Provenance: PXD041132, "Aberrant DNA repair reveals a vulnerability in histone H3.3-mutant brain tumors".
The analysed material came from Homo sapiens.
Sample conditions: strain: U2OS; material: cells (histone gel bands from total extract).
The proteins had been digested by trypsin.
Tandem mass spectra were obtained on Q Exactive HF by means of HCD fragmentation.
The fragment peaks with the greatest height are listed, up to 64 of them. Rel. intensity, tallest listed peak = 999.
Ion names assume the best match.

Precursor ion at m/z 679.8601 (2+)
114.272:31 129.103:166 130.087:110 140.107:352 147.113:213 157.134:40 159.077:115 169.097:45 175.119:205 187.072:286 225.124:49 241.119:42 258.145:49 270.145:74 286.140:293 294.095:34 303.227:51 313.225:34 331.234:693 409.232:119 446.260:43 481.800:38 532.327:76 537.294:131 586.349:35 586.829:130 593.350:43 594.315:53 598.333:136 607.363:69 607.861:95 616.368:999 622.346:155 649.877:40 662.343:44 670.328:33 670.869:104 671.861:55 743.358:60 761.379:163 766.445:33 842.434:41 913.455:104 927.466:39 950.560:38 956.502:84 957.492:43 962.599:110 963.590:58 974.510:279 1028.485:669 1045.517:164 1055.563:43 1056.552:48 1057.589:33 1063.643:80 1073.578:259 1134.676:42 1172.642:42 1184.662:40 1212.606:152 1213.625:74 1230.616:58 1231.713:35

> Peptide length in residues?
12 residues in total.

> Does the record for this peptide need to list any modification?
Affirmative: propionylation on K11.

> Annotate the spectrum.
147.11 y1 +K; 331.23 y2 +K(+56.03); 446.26 y3 +D; 974.51 y8; 1073.58 y9 +V; 537.29 y9(2+); 1172.64 y10 +V; 586.83 y10(2+); 622.35 y11(2+) +A; 187.07 b2 +DA; 286.14 b3 +V; 598.33 b6 +VGR; 913.46 b9 +PSM; 1028.49 b10 +D; 1212.61 b11 +K(+56.03); 129.10 y1-H2O; 130.09 y1-NH3; 313.23 y2-H2O; 956.50 y8-H2O; 957.49 y8-NH3; 1055.56 y9-H2O; 1056.55 y9-NH3; 159.08 a2; 258.15 a3

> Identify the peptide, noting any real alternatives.
DAVVGRPSMDK(+56.03)K
P(correct): 0.90
Alternative assignments: none